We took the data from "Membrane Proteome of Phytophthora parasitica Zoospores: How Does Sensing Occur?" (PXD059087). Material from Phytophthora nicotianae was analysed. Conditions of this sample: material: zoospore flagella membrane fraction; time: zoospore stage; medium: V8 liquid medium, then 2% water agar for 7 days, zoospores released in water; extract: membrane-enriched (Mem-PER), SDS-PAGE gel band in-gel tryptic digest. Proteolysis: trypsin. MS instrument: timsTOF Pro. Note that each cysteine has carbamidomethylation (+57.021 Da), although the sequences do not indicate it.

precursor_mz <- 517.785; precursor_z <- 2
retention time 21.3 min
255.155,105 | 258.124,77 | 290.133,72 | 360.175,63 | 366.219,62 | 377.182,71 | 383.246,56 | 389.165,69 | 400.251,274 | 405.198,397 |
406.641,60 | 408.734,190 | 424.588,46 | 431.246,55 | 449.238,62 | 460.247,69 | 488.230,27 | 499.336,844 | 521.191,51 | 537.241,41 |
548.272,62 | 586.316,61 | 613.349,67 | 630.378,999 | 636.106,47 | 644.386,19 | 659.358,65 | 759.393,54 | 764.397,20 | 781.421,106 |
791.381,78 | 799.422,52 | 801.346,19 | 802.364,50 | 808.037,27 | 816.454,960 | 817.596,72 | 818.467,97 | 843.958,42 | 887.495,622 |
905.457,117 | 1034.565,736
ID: FAWMVKPR (almost certain)
Modified residues: none
What each peak is: 499.336 = y4+; 630.378 = y5+; 816.454 = y6+; 408.734 = y6++; 887.495 = y7+; 405.198 = b3+; 383.246 = y3-NH3+; 613.349 = y5-NH3+; 799.422 = y6-NH3+; 1034.565 = parent+; 258.124 = int(AW); 389.165 = int(AWM)